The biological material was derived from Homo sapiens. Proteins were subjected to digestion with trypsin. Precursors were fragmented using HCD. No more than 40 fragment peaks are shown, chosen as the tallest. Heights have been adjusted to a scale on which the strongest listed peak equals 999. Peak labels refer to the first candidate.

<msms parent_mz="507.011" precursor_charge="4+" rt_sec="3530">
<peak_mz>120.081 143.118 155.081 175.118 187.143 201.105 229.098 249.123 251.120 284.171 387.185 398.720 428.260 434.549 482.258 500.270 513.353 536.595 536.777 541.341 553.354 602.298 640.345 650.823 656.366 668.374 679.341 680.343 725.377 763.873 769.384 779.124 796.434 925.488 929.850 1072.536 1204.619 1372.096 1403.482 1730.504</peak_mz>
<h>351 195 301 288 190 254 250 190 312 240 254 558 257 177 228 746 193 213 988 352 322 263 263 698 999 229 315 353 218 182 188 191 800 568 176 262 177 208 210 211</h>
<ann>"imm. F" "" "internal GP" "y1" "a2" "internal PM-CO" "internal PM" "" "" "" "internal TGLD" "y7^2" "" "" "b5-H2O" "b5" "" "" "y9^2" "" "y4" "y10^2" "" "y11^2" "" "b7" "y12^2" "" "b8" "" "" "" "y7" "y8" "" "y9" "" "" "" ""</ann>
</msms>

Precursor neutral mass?
(m/z − 1.00728) × 4 = 2024.015 Da.

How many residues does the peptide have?
It contains 19 residues.

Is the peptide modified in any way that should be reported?
Modifications to report: none.

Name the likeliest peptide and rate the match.
ITGLDPAGPMFEGADIHKR
P(correct): 98%